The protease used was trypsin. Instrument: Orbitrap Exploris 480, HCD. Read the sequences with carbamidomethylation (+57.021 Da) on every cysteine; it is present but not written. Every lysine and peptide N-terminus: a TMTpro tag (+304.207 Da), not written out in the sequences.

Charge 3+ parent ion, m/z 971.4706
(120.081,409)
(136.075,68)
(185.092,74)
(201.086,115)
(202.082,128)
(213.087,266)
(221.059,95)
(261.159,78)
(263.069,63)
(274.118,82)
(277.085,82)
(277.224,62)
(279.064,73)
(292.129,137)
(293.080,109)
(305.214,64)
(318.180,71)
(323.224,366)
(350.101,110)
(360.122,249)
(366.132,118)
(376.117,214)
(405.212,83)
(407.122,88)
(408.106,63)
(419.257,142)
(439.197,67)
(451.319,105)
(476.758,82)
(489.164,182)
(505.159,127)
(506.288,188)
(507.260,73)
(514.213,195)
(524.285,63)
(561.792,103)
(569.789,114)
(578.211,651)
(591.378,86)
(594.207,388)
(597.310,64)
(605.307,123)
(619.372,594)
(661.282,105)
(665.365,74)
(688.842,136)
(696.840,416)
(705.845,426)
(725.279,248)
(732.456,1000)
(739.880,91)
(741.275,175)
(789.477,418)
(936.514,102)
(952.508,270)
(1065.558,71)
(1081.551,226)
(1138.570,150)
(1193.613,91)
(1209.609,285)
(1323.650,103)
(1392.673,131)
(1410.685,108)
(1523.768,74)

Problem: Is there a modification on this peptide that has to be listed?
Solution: Reportable modification: yes; dioxidation on M6 and oxidation on M22.

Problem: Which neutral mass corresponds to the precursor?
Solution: Using (m/z − 1.00728) × 3, the mass is 2911.390 Da.

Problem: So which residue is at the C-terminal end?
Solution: The residue is alanine (A).

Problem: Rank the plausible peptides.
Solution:
1) NSLLGM[Dioxidation]EGANSIFSGFLLFPDM[Oxidation]EA - 0.85
2) NSLLGM[Dioxidation]EGANSIFSGFLLFP[Oxidation]DMEA - 0.05

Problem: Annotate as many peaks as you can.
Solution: 732.456 is b4+; 578.211 is y5+; 619.372 is b3+; 789.477 is b5+; 120.081 is imm F; 1209.609 is b9+; 952.508 is b6+; 213.087 is internal PD; 360.122 is internal PDM[Oxidation]; 725.279 is y6+; 1081.551 is b7+; 514.213 is y5-CH4SO+; 506.288 is b2+; 489.164 is internal PDM[Oxidation]E; 1138.570 is b8+; 419.257 is b1+; 292.129 is internal FSG; 1392.673 is b11-H2O+; 202.082 is internal NS; 366.132 is y3+; 201.086 is y2-H2O+; 350.101 is internal GM[Dioxidation]E; 293.080 is internal M[Dioxidation]E; 1410.685 is b11+; 661.282 is y6-CH4SO+; 1323.650 is b10+; 221.059 is internal GM[Dioxidation]; 407.122 is internal GM[Dioxidation]EG; 591.378 is a3+; 405.212 is internal IFSG; 277.085 is internal M[Oxidation]E; 274.118 is internal FSG-H2O; 261.159 is internal IF; 185.092 is internal PD-CO; 1523.768 is b12+; 318.180 is internal GFL; 439.197 is internal FSGF; 305.214 is cleaved tag; 263.069 is internal DM[Oxidation]

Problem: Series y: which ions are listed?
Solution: y3, y5 and y6.